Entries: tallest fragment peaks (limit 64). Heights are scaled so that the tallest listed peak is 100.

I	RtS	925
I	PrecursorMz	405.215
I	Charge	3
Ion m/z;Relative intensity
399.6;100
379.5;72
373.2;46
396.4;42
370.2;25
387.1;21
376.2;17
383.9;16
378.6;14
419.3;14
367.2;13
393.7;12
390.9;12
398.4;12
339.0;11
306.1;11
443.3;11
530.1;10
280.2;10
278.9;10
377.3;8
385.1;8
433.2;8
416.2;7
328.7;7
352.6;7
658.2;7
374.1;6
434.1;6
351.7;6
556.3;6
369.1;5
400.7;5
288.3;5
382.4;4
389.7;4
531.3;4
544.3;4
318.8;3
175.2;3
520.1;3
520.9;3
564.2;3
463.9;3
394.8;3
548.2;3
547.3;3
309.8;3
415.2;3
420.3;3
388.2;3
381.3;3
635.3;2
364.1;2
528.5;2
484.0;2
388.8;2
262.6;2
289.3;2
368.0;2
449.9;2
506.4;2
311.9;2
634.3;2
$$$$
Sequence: (tmt)-GEQNHMIR, very strong, 99%
Calculated mass: 1212.6236 Da; From protein: Uronyl 2-sulfotransferase (Ust, Q8BUB6); Location: 210-217; Neutral mass: 1212.623 Da
Annotation:
419.3,y3
398.4,b5++
278.9,y4++
416.2,b2
556.3,y4
288.3,y2
544.3,b3
175.2,y1
420.3,y3 isotope

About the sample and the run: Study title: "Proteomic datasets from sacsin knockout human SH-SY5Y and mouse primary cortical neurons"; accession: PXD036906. Organism: Mus musculus. enzyme=trypsin. The method of fragmentation was CID. Low-resolution MS/MS; allow 0.5 m/z on fragment masses.